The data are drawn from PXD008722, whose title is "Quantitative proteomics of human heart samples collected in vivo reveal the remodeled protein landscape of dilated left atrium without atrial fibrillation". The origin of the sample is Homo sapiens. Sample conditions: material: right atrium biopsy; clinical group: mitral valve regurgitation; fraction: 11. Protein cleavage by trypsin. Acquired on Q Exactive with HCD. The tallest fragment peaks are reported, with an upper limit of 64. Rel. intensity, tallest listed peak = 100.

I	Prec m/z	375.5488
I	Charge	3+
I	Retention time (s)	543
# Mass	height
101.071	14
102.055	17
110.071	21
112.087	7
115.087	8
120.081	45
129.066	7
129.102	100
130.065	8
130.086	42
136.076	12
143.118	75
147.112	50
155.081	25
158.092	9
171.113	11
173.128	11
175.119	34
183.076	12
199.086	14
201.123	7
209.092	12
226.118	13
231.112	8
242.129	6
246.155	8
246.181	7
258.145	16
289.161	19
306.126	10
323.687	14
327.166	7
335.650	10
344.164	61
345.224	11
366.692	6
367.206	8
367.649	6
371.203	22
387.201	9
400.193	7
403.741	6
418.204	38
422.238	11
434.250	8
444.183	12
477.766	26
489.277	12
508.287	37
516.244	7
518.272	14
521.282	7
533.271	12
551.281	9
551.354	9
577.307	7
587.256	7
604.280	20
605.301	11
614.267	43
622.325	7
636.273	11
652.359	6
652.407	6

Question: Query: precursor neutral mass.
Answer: First m/z − 1.00728, then × 3: 1123.625 Da.

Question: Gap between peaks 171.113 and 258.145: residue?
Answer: Between the peaks lies a gap of 87.032, matching serine (S), for which the residue mass is 87.032.

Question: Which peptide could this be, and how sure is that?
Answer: GLSSKDKYVK
Confidence: almost certain, 99%

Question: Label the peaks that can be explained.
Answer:
129.102,y1-H2O
130.086,y1-NH3
136.076,imm(Y)
143.118,a2
147.112,y1
171.113,b2
246.181,y2
258.145,b3
327.166,b4-H2O
434.250,y7^2+
477.766,y8^2+
652.359,y5

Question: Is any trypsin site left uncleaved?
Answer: 2 (after K5 and K7).